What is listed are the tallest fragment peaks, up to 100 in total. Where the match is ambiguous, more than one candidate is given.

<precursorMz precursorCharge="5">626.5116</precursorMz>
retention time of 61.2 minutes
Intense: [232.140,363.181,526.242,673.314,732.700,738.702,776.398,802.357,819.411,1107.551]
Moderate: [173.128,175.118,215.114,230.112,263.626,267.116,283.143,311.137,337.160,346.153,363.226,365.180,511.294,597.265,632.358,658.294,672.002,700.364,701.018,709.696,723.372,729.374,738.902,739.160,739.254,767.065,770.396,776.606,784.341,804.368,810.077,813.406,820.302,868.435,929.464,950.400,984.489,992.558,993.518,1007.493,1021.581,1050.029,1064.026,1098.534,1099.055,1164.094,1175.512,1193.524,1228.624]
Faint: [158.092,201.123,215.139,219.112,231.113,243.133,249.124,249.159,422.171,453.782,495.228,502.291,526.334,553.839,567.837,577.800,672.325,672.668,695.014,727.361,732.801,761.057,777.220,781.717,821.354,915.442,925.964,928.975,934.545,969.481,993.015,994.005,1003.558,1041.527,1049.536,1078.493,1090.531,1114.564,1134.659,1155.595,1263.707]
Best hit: TQQHYYEKDPKRIYYLSLEFYMGR
Posterior probability: 99%
Alternatives: none in contention
Modified residues: none | Chemical formula: C145H210N36O40S | Precursor mass error: -0.3 ppm | Observed mass: 3127.522 Da
Fragment ions: 526.242 (y4), 673.314 (y5), 363.181 (y3), 738.702 (b17+++), 819.411 (b19+++), 802.357 (y6), 232.140 (y2), 776.398 (b18+++), 1107.551 (b17++), 1193.524 (b9), 597.265 (b9++), 1098.534 (y9-NH3), 709.696 (b16+++), 1228.624 (b19++), 784.341 (y6-H2O), 283.143 (FY-CO internal), 230.112 (b2), 1064.026 (b16++), 337.160 (y5++), 1164.094 (b18++), 263.626 (y4++), 1007.493 (b15++), 950.400 (b7), 175.118 (y1), 173.128 (LS-CO internal), 868.435 (b20+++), 658.294 (b5), 311.137 (FY internal), 672.002 (b15+++), 215.114 (y2-NH3), 346.153 (y3-NH3), 1175.512 (b9-H2O), 925.964 (b14++), 243.133 (LE internal), 495.228 (b4), 201.123 (LS internal), 1078.493 (b8), 821.354 (b6), 915.442 (y7), 158.092 (y1-NH3), 215.139 (LE-CO internal)

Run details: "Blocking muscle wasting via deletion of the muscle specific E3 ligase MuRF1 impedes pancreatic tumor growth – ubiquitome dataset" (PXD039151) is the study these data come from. Origin (species): Mus musculus. Sample conditions: material: tibialis anterior muscle (pooled); extract: diGly (K-ε-GG) ubiquitin remnant peptide enrichment. The peptides come from proteins digested with trypsin. Fragmentation was carried out by HCD, with Orbitrap Fusion Lumos as the instrument.